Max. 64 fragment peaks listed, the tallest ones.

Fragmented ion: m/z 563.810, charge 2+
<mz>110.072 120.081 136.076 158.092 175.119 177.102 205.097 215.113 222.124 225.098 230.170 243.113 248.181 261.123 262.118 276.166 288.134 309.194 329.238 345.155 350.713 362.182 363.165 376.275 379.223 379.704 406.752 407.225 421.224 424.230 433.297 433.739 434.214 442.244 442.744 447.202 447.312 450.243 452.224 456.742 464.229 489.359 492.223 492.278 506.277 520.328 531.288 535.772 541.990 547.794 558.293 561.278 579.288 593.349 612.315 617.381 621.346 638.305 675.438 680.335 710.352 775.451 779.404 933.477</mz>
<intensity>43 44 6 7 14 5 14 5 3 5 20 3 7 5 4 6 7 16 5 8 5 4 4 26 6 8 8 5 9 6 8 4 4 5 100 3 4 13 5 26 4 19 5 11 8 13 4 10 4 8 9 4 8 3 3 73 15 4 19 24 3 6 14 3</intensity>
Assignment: FGFGTPSGK(+229.16)
P(correct): 99%
Explained intensity: 33%
Ion assignments:
m/z 617.381: y(4)
m/z 120.081: Imm-F
m/z 376.275: y(1)
m/z 230.170: whole tag
m/z 309.194: y(4)^2
m/z 205.097: b(2)
m/z 520.328: y(3)
m/z 433.297: y(2)
m/z 379.223: y(6)-H2O^2
m/z 775.451: y(6)
m/z 492.223: b(5)-H2O
m/z 177.102: a(2)
m/z 350.713: y(5)-H2O^2
m/z 262.118: internal-GFG
m/z 363.165: internal-GFGT

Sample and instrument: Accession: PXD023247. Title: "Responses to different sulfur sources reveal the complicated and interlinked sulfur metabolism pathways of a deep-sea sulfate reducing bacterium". Species sampled: Oceanidesulfovibrio marinus. Sample conditions: run type: fraction series; strain: CS1; material: cells. Proteolysis was carried out with trypsin. Spectra from Q Exactive Plus, fragmentation method HCD.